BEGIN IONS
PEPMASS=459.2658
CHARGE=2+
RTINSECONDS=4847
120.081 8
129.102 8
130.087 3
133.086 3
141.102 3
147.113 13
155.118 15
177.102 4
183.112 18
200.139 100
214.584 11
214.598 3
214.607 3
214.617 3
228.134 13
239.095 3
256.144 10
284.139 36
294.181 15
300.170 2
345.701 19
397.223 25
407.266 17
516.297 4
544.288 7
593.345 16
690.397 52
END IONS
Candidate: NLPWLFK
How sure: secure, 99%
Also possible: none close
Theoretical neutral mass: 916.5171 Da
Precursor mass error: -0.0 ppm
Matched intensity: 83%
Organism: Mus musculus
Neutral mass: 916.517 Da
Order not shown by the fragments: N1-L2
Annotated peaks:
y1 +K	147.11
y2 +F	294.18
y3 +L	407.27
y4 +W	593.35
y5 +P	690.40
y5^2	345.70
b2 +NL	228.13
y1-H2O	129.10
y1-NH3	130.09
a2	200.14
internal PW-CO	256.14
internal PW	284.14
internal WL	300.17
internal LPW	397.22
internal PWLF	544.29
F immonium	120.08

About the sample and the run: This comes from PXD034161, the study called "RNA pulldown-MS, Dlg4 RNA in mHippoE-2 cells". The biological material was derived from Mus musculus. Cleaved with trypsin. Spectra were acquired on Q Exactive HF.